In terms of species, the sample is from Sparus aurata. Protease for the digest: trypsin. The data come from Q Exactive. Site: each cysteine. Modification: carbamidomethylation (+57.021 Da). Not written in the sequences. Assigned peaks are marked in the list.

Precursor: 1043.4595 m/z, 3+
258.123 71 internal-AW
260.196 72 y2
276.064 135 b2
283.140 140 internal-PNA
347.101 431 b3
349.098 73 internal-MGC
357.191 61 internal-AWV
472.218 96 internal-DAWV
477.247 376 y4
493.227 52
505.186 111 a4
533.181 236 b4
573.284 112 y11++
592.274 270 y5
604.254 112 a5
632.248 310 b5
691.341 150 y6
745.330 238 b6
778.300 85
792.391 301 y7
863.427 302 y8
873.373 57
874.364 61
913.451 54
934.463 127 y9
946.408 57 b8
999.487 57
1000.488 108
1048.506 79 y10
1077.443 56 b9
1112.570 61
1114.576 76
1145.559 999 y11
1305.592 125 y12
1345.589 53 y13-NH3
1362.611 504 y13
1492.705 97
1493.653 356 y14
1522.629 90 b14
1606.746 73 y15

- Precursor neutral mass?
  3127.357 Da; that is (m/z − 1.00728) times 3.

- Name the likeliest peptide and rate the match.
  CDAWVINSMTESGAIMGCPNAATVDGCLK (confidence 0.99)

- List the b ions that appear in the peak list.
  b2, b3, b4, b5, b6, b8, b9 and b14.

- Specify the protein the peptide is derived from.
  Serotransferrin (Tf, F2YLA1), residues 353 to 381 (other genes whose proteins hold it: 1).

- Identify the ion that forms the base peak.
  The ion at m/z 1145.559 is y11, corresponding to the last 11 residues (PNAATVDGCLK), charge 1+.

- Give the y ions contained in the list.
  y2, y4, y5, y6, y7, y8, y9, y10, y11, y12, y13, y14 and y15.